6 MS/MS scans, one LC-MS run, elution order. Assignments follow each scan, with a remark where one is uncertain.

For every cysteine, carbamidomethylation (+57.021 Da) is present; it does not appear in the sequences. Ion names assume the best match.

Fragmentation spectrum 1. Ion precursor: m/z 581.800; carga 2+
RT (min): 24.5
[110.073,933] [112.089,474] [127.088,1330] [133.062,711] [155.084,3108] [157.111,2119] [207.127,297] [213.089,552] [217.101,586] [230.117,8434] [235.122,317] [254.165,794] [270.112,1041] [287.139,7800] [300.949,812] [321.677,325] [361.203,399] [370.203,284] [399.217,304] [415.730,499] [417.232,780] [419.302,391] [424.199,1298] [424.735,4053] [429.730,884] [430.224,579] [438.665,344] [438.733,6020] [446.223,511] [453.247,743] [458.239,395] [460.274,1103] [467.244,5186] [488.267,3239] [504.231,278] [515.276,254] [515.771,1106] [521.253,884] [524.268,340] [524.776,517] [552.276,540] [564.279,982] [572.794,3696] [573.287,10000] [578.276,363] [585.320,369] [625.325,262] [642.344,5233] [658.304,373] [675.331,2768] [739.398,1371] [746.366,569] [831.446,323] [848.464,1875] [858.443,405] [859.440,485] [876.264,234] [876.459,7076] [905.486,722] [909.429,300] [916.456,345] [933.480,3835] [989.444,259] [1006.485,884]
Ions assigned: none
Proposed peptides: no confident match

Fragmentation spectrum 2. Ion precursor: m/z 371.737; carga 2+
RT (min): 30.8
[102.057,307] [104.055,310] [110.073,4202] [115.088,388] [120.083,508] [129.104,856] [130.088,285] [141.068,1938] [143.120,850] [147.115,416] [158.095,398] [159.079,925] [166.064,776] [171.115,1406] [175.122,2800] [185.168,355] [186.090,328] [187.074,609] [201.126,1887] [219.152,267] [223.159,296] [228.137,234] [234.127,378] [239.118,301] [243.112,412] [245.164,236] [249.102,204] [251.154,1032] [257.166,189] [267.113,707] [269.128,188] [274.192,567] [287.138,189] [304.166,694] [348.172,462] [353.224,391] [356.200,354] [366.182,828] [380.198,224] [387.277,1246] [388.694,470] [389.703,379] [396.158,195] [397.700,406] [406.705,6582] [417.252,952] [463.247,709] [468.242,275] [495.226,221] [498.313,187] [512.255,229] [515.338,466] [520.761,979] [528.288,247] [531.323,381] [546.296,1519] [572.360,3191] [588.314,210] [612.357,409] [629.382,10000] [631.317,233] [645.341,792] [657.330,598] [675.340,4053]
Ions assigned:
175.122	y1
274.192	y2
387.277	y3
515.338	y4
572.360	y5
629.382	y6
171.115	b2
228.137	b3
356.200	b4
158.095	y1-NH3
257.166	y2-NH3
498.313	y4-NH3
612.357	y6-NH3
143.120	a2
243.112	int GGQ
Proposed peptides:
  LGGQIVR (prob. 0.98)
Monoisotopic mass: 741.4497 Da
Cleavages seen: 6 of 6
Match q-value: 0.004

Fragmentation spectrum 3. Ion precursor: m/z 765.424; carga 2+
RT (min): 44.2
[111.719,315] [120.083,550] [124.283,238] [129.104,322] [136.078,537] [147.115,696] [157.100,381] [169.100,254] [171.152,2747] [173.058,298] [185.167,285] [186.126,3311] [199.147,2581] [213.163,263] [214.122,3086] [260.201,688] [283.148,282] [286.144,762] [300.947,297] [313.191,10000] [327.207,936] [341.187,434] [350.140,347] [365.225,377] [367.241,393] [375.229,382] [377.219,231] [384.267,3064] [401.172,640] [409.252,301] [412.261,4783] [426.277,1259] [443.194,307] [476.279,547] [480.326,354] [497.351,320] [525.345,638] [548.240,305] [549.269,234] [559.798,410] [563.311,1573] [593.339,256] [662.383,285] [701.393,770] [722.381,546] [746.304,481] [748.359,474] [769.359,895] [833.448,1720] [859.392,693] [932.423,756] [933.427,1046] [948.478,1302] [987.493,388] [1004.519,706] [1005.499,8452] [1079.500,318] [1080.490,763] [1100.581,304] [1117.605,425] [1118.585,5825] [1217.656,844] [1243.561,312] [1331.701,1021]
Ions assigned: none
Proposed peptides: no confident match

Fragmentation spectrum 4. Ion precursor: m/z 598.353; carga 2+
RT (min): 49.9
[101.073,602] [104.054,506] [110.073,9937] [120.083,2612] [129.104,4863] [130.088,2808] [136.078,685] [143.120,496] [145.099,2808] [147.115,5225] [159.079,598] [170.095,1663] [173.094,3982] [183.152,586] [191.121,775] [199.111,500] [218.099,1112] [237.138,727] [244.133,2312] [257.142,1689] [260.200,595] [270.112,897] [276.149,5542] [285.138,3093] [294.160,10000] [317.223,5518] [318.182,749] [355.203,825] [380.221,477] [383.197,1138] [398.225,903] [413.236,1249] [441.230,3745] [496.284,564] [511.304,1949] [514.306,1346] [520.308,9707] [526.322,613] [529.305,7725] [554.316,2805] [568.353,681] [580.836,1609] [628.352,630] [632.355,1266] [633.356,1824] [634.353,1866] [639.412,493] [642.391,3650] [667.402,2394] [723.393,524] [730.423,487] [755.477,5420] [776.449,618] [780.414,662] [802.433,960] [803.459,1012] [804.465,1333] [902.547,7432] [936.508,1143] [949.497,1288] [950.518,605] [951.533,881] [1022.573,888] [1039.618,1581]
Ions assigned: none
Proposed peptides: no confident match

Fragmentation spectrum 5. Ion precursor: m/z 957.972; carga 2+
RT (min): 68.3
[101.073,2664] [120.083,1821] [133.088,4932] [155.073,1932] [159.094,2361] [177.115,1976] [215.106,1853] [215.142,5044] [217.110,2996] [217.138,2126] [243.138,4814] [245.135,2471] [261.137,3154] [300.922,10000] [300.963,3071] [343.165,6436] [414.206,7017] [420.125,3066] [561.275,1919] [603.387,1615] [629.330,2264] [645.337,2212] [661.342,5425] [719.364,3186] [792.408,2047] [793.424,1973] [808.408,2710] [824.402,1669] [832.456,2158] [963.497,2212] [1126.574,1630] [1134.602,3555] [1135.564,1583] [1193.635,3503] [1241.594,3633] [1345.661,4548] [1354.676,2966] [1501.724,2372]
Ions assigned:
719.364	y6
832.456	y7
963.497	y8
1126.574	y9
1241.594	y10
1354.676	y11
1501.724	y12
215.106	b2
343.165	b3
414.206	b4
561.275	b5
101.073	imm. Q
120.083	imm. F
Proposed peptides:
  DVQAFLDYMLTDEVQK (prob. 0.99)
Monoisotopic mass: 1913.9081 Da
Cleavages seen: 9 of 15
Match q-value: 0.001

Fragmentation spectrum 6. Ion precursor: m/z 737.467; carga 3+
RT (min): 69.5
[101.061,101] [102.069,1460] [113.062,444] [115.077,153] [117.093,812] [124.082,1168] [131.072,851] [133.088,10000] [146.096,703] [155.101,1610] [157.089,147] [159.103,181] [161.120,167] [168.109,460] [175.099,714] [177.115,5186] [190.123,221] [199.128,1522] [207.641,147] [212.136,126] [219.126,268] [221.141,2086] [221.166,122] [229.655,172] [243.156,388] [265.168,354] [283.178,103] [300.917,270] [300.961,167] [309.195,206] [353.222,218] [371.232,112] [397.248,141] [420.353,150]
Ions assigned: none
Proposed peptides: no confident match

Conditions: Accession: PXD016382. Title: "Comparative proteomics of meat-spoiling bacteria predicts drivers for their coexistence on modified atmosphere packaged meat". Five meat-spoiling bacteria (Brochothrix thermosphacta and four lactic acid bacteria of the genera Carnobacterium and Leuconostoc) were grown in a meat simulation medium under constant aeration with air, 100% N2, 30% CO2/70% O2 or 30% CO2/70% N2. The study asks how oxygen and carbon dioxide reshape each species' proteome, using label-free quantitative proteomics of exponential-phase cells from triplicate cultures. Conditions of this sample: material: bacterial cells; medium: meat simulation medium; time: exponential growth phase. Enzyme: trypsin. Run on Q Exactive HF-X, fragmented with HCD.